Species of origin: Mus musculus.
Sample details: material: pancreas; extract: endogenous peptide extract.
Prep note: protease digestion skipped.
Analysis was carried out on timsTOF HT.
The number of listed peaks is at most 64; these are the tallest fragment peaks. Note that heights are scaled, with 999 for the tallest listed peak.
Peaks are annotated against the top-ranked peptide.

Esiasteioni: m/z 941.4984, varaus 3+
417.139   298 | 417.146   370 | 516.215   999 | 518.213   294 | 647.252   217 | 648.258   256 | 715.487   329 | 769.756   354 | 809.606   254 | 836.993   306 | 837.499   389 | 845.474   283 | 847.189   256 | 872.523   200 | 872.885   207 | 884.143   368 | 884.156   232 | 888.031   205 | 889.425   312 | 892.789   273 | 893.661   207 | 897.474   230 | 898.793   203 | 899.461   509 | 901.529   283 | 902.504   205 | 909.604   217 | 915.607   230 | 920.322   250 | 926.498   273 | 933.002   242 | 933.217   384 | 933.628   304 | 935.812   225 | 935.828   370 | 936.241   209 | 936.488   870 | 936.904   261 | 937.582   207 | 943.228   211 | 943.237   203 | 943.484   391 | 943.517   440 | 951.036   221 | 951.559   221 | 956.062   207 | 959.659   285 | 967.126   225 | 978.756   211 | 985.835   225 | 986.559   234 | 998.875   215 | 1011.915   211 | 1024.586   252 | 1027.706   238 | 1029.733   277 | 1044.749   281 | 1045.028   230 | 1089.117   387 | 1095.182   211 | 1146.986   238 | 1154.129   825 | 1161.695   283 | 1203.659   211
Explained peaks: 715.487 (y6), 836.993 (y14^2+), 901.529 (y15^2+), 951.036 (y16^2+), 1024.586 (y17^2+), 1154.129 (y19^2+), 1203.659 (y20^2+), 417.146 (b3), 516.215 (b4), 647.252 (b5), 935.812 (prec-17^3+), 837.499 (y14^2+ 13C)
Hits: {"(ac)-MDQVMQFVEPSRQFVKDSIRLVK": "highly likely, 90%"}
Modified residues: acetylation on the N-terminus
Formula: C125H204N34O36S2
Theoretical neutral mass: 2821.4619 Da
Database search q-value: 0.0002
Order not shown by the fragments: M1-Q3, P10-D17, S18-K23